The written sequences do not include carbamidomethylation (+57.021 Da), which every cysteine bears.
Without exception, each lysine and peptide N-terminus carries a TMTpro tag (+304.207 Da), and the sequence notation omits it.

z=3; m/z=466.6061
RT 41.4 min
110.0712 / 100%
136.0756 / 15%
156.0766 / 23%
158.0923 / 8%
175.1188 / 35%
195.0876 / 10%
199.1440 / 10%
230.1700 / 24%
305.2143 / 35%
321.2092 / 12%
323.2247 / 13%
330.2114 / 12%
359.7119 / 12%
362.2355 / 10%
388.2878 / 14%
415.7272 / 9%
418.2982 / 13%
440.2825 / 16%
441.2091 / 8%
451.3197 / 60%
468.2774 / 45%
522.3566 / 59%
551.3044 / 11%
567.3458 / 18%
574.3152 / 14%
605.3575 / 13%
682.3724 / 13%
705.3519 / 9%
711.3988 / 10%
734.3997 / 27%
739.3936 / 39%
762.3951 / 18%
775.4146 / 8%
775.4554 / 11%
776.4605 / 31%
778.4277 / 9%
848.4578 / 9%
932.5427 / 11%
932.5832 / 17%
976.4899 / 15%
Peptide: YVN[Deamidated]GHAK, 0.99
Elemental formula: C51[13C]14H102N12[15N]4O17 | Monoisotopic mass: 1396.7960 Da | Explained intensity: 52% | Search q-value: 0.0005 | Protein's organism: Mus musculus | Precursor neutral mass: 1396.796 Da | Stretches of unproven order: none
Annotated peaks: 110.07: imm H; 136.08: imm Y; 195.09: GH internal; 305.21: cleaved tag; 330.21: y3^2+; 440.28: a1; 451.32: y1; 468.28: b1; 522.36: y2; 567.35: b2; 682.37: b3; 711.40: a4; 739.39: b4

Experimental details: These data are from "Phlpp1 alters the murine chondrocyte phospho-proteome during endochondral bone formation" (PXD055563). Taxonomy: Mus musculus. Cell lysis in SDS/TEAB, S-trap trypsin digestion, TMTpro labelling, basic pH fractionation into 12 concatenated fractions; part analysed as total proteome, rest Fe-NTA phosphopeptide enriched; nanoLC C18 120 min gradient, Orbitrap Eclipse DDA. The sample: material: chondrocytes; extract: total protein (unenriched); fraction: 05. Cleaved with trypsin.